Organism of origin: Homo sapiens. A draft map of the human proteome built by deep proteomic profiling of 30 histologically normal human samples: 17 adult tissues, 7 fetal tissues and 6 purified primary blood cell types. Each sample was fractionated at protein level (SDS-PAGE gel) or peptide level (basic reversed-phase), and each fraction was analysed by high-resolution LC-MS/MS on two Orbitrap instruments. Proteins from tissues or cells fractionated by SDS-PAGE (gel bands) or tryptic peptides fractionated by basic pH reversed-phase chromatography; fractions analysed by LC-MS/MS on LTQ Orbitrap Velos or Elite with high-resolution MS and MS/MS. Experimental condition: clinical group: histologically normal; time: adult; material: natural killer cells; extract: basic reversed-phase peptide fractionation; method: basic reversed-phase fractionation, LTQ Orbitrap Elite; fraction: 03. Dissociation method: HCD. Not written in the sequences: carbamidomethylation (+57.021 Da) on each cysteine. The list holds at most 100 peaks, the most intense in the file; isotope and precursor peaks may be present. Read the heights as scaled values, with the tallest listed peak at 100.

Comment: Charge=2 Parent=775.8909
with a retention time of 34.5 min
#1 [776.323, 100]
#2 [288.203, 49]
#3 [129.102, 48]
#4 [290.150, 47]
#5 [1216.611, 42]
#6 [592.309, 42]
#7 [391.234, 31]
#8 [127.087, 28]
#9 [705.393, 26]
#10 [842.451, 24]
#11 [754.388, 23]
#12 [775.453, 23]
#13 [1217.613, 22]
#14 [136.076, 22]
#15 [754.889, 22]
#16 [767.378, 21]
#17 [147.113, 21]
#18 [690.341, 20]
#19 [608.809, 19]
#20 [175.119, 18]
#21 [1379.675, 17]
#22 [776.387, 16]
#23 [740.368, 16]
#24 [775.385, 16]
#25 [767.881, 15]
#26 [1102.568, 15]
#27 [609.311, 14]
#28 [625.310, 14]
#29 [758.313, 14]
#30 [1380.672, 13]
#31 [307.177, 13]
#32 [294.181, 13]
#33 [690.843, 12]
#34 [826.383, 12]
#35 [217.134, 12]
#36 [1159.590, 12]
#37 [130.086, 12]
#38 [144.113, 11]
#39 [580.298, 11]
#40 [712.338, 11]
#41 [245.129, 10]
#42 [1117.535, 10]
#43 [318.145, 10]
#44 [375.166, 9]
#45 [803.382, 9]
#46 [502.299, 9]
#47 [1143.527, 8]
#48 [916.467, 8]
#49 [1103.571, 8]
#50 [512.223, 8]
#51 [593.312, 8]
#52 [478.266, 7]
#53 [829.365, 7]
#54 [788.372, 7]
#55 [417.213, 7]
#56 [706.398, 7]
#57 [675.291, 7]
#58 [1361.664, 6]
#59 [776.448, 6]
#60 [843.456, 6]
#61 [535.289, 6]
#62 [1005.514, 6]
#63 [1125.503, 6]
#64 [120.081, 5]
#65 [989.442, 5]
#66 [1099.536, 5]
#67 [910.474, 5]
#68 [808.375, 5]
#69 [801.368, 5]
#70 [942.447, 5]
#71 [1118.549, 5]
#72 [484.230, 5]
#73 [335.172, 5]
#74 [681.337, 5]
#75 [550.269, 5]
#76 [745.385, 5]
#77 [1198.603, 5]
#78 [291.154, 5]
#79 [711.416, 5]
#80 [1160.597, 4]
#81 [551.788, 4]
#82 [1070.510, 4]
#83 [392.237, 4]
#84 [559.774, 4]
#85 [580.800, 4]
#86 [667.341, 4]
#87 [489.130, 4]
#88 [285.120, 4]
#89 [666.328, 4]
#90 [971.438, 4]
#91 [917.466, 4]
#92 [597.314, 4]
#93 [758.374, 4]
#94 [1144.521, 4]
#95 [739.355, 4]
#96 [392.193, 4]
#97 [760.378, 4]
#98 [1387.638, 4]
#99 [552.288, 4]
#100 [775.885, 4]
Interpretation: [Carbamyl]-KYGGPYHIGGSPFK
Confidence: firm
Modifications: carbamylation on the N-terminus
Elemental formula: C73H103N19O19
Monoisotopic mass: 1549.7678 Da
Error: -0.3 ppm
Intensity explained: 54%
Cleavages seen: 13 of 13
Protein's organism: Homo sapiens
Peak assignments:
  120.081 imm. F
  129.102 y1-H2O
  130.086 y1-NH3
  136.076 imm. Y
  144.113 a1
  147.113 y1
  217.134 internal PF-CO
  245.129 internal PF
  294.181 y2
  307.177 a2
  318.145 b2-NH3
  335.172 b2
  375.166 b3-NH3
  391.234 y3
  392.193 b3
  392.237 y3 iso1
  478.266 y4
  535.289 y5
  551.788 y10 2+
  552.288 y10 2+ iso1
  580.298 y11 2+
  580.800 y11 2+ iso1
  592.309 y6
  593.312 y6 iso1
  608.809 y12 2+
  609.311 y12 2+ iso1
  625.310 internal PYHIGG
  681.337 y13-H2O 2+
  690.341 y13 2+
  690.843 y13 2+ iso1
  705.393 y7
  706.398 y7 iso1
  767.378 p-NH3 2+
  767.881 p-NH3 2+ iso1
  829.365 b7-NH3
  842.451 y8
  843.456 y8 iso1
  942.447 b8-NH3
  1005.514 y9
  1102.568 y10
  1103.571 y10 iso1
  1143.527 b11-NH3
  1144.521 b11-NH3 iso1
  1159.590 y11
  1160.597 y11 iso1
  1198.603 y12-H2O
  1216.611 y12
  1217.613 y12 iso1
  1361.664 y13-H2O
  1379.675 y13
  1380.672 y13 iso1
  1387.638 b13-NH3